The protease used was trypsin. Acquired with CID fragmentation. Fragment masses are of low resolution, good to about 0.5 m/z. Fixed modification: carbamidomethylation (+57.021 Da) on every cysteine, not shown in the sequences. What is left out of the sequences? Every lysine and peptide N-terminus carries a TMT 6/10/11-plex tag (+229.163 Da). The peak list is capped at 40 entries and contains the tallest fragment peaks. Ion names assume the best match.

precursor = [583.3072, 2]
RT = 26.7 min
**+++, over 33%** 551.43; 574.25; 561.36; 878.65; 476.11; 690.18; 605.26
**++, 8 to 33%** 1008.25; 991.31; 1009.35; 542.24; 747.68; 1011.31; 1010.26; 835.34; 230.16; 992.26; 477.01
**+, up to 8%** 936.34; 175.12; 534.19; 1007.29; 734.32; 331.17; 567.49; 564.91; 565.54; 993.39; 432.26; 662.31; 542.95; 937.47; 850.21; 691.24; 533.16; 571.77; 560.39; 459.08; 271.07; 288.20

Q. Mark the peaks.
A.
ion	m/z
y1	175.12
y2	288.20
y4	476.11
y5	605.26
y6	734.32
y7	835.34
b1	331.17
b2	432.26
b3	561.36
b4	690.18
b6	878.65
b7	991.31
y2-17	271.07
y4-17	459.08
a3	533.16
a4	662.31
parent-18(2+)	574.25
y4 M+1	477.01
b4 M+1	691.24
b7 M+1	992.26

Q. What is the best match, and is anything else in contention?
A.
#1 TTEEGMIR [firm]